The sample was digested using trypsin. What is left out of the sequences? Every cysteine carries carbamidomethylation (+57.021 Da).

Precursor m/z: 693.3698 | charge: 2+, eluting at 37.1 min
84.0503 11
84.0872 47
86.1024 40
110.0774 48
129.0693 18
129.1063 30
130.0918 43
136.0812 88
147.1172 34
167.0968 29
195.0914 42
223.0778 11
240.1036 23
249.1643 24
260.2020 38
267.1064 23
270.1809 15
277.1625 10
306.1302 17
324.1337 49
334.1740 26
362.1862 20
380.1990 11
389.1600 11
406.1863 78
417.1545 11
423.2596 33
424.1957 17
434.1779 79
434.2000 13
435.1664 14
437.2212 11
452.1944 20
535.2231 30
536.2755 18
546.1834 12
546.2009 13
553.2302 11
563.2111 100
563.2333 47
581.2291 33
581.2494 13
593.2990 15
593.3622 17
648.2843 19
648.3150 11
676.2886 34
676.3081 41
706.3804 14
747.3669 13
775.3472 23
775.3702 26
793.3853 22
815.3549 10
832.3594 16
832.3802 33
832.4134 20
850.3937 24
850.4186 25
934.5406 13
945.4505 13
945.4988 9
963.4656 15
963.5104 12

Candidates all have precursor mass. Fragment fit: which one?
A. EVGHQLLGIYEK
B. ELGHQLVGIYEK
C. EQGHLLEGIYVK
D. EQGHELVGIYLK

D, that is, EQGHELVGIYLK. The b and y ion matches total 1 for A, 2 for B, 3 for C and 10 for D.

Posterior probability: 0.99
Fragment matches: 147.12 = y1 +K, 260.20 = y2 +L, 423.26 = y3 +Y, 593.36 = y5 +GI, 934.54 = y8 +ELV, 452.19 = b4, 581.23 = b5 +E, 793.39 = b7 +LV, 850.39 = b8 +G, 963.51 = b9 +I, 240.10 = b2-H2O, 434.18 = b4-H2O, 435.17 = b4-NH3, 563.21 = b5-H2O, 676.31 = b6-H2O, 775.37 = b7-H2O, 832.38 = b8-H2O, 945.50 = b9-H2O, 424.20 = a4, 553.23 = a5, 270.18 = int. LVG, 324.13 = int. GHE, 334.17 = int. GIY, 362.19 = int. HEL-H2O, 380.20 = int. HEL, 437.22 = int. GHEL